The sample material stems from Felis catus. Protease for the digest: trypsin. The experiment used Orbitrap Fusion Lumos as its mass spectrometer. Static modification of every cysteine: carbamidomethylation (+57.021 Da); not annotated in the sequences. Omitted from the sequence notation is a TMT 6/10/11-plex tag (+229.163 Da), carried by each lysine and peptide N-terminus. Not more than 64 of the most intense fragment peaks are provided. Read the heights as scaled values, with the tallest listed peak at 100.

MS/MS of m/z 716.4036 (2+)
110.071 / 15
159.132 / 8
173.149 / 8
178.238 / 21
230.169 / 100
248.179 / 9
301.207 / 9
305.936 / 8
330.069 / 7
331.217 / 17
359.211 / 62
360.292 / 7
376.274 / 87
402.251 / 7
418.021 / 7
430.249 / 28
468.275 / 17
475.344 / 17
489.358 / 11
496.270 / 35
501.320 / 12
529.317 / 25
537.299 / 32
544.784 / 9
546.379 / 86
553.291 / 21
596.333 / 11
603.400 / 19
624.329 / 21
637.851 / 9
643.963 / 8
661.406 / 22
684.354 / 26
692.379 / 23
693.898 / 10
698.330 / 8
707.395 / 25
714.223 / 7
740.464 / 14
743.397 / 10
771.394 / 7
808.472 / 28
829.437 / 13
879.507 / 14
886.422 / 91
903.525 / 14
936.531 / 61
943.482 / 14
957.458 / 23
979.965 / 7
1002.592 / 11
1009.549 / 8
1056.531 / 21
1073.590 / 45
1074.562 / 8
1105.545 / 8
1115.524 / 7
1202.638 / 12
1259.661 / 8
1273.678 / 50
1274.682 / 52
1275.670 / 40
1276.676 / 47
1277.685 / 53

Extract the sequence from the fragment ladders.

A precursor at m/z 716.4036 with charge 2+ means a neutral mass of 1430.793 Da.

The y-ion series, read from the C-terminus, with a start of 19.018 (water plus a proton):
y1 376.274: +357.256 = K(+229.16)
y2 475.344: +99.070 = V
y3 546.379: +71.035 = A
y4 661.406: +115.027 = D
y5 808.472: +147.066 = F
y6 879.507: +71.035 = A
y7 936.531: +57.024 = G
y8 1073.590: +137.059 = H
MH+ exceeds the last y ion by 358.21, corresponding to E with the terminal +229.16

Start at 1.007 (a proton) and follow the b series from the N-terminus:
b1 359.211: +358.204 = E with the terminal +229.16
b2 496.270: +137.059 = H
b3 553.291: +57.021 = G
b4 624.329: +71.038 = A
b5 771.394: +147.065 = F
b6 886.422: +115.028 = D
b7 957.458: +71.036 = A
b8 1056.531: +99.073 = V
Beyond the last b ion, up to the whole peptide (MH+, less water): 357.26 = K(+229.16)

Record: peptide EHGAFDAVK, matched; mass 1430.792 Da, calculated.

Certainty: 99%
Peak labels: {"230.169": "cleaved tag", "886.422": "b(6)", "376.274": "y(1)", "546.379": "y(3)", "359.211": "b(1)", "936.531": "y(7)", "1073.590": "y(8)", "496.270": "b(2)", "537.299": "y(8)^2", "808.472": "y(5)", "707.395": "p-18^2", "957.458": "b(7)", "661.406": "y(4)", "553.291": "b(3)", "624.329": "b(4)", "1056.531": "b(8)", "331.217": "a(1)", "468.275": "a(2)", "475.344": "y(2)", "110.071": "immonium H", "879.507": "y(6)", "596.333": "a(4)", "743.397": "a(5)", "771.394": "b(5)"}